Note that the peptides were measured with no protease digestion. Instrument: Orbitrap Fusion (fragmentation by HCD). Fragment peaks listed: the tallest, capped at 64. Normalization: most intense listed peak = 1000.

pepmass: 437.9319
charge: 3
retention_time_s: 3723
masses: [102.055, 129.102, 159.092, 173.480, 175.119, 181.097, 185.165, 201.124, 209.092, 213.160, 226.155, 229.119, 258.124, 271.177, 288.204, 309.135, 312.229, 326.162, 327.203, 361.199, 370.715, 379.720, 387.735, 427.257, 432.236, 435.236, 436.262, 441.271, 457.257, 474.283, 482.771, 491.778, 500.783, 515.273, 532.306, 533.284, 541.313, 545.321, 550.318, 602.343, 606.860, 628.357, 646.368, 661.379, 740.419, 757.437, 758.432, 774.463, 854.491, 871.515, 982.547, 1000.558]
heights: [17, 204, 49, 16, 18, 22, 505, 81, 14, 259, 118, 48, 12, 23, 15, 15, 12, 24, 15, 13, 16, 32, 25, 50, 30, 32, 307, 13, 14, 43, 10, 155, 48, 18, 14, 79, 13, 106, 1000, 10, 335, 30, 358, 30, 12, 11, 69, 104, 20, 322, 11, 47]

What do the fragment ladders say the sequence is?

A precursor at m/z 437.9319 with charge 3+ means a neutral mass of 1310.774 Da.

Take water plus a proton (19.018) as the start and read the y series from the C-terminus:
y2 288.204: +269.186 = maybe L/I + R; order not shown
y3 474.283: +186.079 = W
y4 545.321: +71.038 = A
y5 646.368: +101.047 = T
y6 774.463: +128.095 = K
y7 871.515: +97.052 = P
y8 1000.558: +129.043 = E
Between the last y ion and the whole peptide (MH+): 311.22 = a gap that this step does not resolve

Starting from a proton (1.007), the b series reads from the N-terminus:
b2 213.160: +212.153 = maybe L/I + V; order not shown
b3 312.229: +99.069 = V
b4 441.271: +129.042 = E

What the steps support is (212.153 Da)VEPKTAW(269.186 Da); they leave the rest open.

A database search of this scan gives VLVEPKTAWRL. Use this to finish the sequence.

VL weighs 212.152, for the gap of 212.153.
RL weighs 269.185, for the gap of 269.186.
Its calculated mass is 1310.771 Da, and the precursor gives 1310.774.

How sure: near certain
Marked peaks: E immonium 102.055, W immonium 159.092, a2 185.165, VE-CO internal 201.124, b2 213.160, PK internal 226.155, VE internal 229.119, AW internal 258.124, y2-NH3 271.177, y2 288.204, b3 312.229, PKT internal 327.203, y6²⁺ 387.735, y7-H2O²⁺ 427.257, y7²⁺ 436.262, b4 441.271, y3-NH3 457.257, y3 474.283, y8-H2O²⁺ 491.778, y8²⁺ 500.783, TAWR internal 515.273, y9-H2O²⁺ 541.313, y4 545.321, y9²⁺ 550.318, y10²⁺ 606.860, y5-H2O 628.357, y5 646.368, PKTAWR internal 740.419, y6-NH3 757.437, y6 774.463, y7-NH3 854.491, y7 871.515, y8-H2O 982.547, y8 1000.558